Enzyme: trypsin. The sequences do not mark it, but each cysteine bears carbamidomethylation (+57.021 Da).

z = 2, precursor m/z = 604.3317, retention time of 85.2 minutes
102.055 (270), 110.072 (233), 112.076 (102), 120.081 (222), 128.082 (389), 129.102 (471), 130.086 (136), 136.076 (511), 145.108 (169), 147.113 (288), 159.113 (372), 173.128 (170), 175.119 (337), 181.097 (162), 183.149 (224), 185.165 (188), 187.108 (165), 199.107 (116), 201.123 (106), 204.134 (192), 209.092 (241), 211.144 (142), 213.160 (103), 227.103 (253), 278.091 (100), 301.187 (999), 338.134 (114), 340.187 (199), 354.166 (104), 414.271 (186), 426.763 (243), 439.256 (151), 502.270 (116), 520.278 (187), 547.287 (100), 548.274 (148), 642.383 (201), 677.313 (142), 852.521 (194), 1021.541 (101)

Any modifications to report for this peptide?
Nope.

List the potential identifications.
EPEPLEVLPGK, probability 99%

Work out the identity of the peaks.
[(102.06, "a1"), (129.10, "y1-H2O"), (130.09, "y1-NH3"), (147.11, "y1"), (183.15, "int. PL-CO"), (185.17, "int. VL-CO"), (187.11, "y2-NH3"), (199.11, "a2"), (204.13, "y2"), (209.09, "b2-H2O"), (211.14, "int. PL"), (213.16, "int. VL"), (227.10, "b2"), (301.19, "y3"), (338.13, "b3-H2O"), (340.19, "int. EPL"), (414.27, "y4"), (426.76, "y8²⁺"), (439.26, "int. PLEV"), (548.27, "b5-H2O"), (642.38, "y6"), (677.31, "b6-H2O"), (852.52, "y8")]

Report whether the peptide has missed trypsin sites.
The peptide contains none.

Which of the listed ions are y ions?
y1, y2, y3, y4, y6 and y8.

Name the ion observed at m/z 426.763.
Ion: y8²⁺. m/z: 426.763. Corresponds to the last 8 residues (PLEVLPGK), charge 2+.